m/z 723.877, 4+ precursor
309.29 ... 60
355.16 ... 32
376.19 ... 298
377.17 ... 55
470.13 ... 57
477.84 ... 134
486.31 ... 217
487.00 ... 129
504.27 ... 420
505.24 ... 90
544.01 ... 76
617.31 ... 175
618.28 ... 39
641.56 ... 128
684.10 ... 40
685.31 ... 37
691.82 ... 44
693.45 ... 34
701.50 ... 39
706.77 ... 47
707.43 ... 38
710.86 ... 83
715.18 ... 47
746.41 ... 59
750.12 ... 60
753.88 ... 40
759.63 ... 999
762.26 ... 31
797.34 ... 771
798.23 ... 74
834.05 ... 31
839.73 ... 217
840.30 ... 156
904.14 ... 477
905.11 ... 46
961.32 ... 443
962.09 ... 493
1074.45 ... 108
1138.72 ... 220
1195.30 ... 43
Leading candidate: (+229.16)-QHFISFDSDRSGTVDPQELQK(+229.16)
Estimated probability: 0.90
Competing matches: none found
Monoisotopic mass: 2891.4819 Da
Intensity explained: 73%
Bonds covered: 6 of 20
Protein: Sorcin (Sri, Q6P069)
Location: 107-127
Species: Mus musculus
Measured neutral mass: 2891.479 Da
Residues whose order the peaks leave open: Q1-V14, P16-Q17
Assignments:
309.29: y3^2
376.19: y1
377.17: y1 M+1
486.31: y2-18 or y6^2
504.27: y2
505.24: y2 M+1
617.31: y3
618.28: y3 M+1
641.56: b15^3
746.41: y4
759.63: b18^3
797.34: b19^3
839.73: b20^3 or y20-18^3
904.14: b14^2
961.32: b15^2
1074.45: b17^2
1138.72: b18^2
1195.30: b19^2

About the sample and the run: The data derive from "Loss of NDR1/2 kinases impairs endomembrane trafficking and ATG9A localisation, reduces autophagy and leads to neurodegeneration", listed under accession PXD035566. Biological source: Mus musculus. Experimental condition: strain: C57BL/6J background; material: hippocampus; time: postnatal day 20; extract: total proteome (phospho-enrichment flow-through), high-pH reversed-phase fraction; tmt mix: 5 control and 5 Ndr1/2 double knockout hippocampi; fraction: high-pH fraction 4. The digesting enzyme was trypsin. Acquisition details: instrument Orbitrap Eclipse, fragmentation CID. Fragment tolerance: 0.5 m/z.